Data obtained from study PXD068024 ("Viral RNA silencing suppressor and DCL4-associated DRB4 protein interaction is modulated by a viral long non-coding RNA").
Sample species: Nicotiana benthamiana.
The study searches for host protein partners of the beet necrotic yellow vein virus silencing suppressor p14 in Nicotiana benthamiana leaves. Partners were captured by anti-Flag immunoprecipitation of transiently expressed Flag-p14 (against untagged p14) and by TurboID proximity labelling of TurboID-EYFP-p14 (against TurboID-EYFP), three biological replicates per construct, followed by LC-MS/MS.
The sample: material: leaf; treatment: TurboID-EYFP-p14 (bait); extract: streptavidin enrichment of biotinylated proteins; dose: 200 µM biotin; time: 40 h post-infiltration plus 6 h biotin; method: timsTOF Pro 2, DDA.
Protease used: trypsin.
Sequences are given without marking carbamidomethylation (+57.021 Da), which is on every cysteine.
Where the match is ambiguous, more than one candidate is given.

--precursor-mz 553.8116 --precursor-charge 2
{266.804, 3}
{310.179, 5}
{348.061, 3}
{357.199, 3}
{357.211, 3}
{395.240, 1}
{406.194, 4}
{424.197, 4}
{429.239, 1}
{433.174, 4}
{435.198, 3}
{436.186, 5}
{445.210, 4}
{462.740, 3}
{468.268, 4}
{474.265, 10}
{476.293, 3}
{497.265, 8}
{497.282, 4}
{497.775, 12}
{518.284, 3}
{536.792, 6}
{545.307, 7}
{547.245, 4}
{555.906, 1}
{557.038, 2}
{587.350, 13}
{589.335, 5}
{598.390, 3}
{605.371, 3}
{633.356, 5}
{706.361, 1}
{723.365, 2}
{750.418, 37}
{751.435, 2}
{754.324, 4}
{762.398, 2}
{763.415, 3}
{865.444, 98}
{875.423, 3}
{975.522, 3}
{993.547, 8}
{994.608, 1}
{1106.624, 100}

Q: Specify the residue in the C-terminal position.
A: Arginine (R).

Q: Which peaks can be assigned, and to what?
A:
474.27 → y4
587.35 → y5 +I
750.42 → y6 +Y
865.44 → y7 +D
993.55 → y8 +K
497.27 → y8^2
357.21 → b3 +LKD
633.36 → b5 +YI
762.40 → b6 +E
975.52 → y8-H2O
545.31 → p-NH3^2
406.19 → internal-YIE

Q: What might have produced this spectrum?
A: {"LKDYIEGIR": 0.99}

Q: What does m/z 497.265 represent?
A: m/z 497.265 is y8^2: the last 8 residues (KDYIEGIR), charge 2+.

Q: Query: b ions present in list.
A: b3, b5 and b6.